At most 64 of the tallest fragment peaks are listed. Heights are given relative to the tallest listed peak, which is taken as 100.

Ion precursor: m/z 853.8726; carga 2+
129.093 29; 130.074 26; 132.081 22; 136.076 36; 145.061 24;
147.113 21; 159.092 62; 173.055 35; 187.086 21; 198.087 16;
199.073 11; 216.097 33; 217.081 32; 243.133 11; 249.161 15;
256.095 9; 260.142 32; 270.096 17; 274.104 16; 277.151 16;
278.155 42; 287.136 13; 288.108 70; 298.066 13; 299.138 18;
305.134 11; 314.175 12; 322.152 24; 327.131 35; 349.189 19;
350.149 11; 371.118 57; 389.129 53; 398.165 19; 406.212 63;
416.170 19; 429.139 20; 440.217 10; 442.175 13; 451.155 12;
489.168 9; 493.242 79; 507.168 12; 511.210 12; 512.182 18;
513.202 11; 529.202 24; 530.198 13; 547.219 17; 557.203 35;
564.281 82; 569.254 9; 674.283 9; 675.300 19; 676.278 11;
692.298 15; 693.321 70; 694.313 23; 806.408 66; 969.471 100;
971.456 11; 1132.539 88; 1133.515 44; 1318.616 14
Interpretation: DGDTWYYLEASGAMK - near certain
Elemental formula: C76H107N17O26S
Calculated monoisotopic mass: 1705.7294 Da
Matched intensity: 64%
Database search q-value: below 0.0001
Measured neutral mass: 1705.731 Da
Order taken from the database: D1-G2, D3-T4
Assignments: 147.113: y1, 278.155: y2, 349.189: y3, 406.212: y4, 493.242: y5, 564.281: y6, 693.321: y7, 806.408: y8, 969.471: y9, 1132.539: y10, 1318.616: y11, 173.055: b2, 389.129: b4, 260.142: y2-H2O, 371.118: b4-H2O, 557.203: b5-H2O, 145.061: a2, 198.087: int ASG-H2O, 199.073: int DT-H2O, 216.097: int ASG, 217.081: int DT, 243.133: int LE, 256.095: int GDT-H2O, 274.104: int GDT, 287.136: int ASGA, 322.152: int WY-CO, 350.149: int WY, 440.217: int YYL, 136.076: imm(Y), 159.092: imm(W)

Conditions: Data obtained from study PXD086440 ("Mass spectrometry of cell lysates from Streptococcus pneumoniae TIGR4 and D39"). Species in the dataset: Streptococcus pneumoniae TIGR4 and Streptococcus pneumoniae D39. Sample details: strain: TIGR4; genotype: wild type; material: cell lysate; extract: size-exclusion fractions 4-5, >10 kDa, SDS-PAGE band. The sample was digested using trypsin. Acquired on Q Exactive HF.